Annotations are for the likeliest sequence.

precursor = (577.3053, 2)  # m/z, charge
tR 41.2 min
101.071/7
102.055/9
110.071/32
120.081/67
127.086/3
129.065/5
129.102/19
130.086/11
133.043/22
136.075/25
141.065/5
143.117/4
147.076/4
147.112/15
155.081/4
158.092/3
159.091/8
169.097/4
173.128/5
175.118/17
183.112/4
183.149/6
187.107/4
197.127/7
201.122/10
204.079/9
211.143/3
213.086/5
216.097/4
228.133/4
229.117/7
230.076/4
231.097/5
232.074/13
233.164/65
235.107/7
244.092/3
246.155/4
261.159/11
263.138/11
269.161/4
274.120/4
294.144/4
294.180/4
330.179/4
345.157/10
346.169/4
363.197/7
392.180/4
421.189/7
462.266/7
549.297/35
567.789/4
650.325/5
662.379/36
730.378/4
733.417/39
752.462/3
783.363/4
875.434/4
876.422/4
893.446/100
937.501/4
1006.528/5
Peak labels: 175.118 (y1) | 363.197 (y3) | 462.266 (y4) | 549.297 (y5) | 662.379 (y6) | 733.417 (y7) | 893.446 (y8) | 1006.528 (y9) | 261.159 (b2) | 421.189 (b3) | 158.092 (y1-NH3) | 346.169 (y3-NH3) | 875.434 (y8-H2O) | 876.422 (y8-NH3) | 233.164 (a2) | 169.097 (SV-H2O internal) | 173.128 (LS-CO internal) | 183.112 (LS-H2O internal) | 187.107 (SV internal) | 201.122 (LS internal) | 204.079 (C[+57.0215]A-CO internal) | 232.074 (C[+57.0215]A internal) | 274.120 (IC[+57.0215] internal) | 345.157 (IC[+57.0215]A internal) | 120.081 (F immonium) | 133.043 (C(cam) immonium)
Call: FIC[+57.0215]ALSVTSR (99%)
Calculated mass: 1152.5961 Da; Precursor mass error: -0.1 ppm; Matched intensity: 65%; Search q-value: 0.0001; Specificity: one end was not made by the enzyme

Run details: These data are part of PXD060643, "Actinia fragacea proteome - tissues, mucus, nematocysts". This sample is of Actinia fragacea origin. Cleavage enzyme: trypsin. The fragmentation method was HCD, and the measurements were made on Q Exactive HF.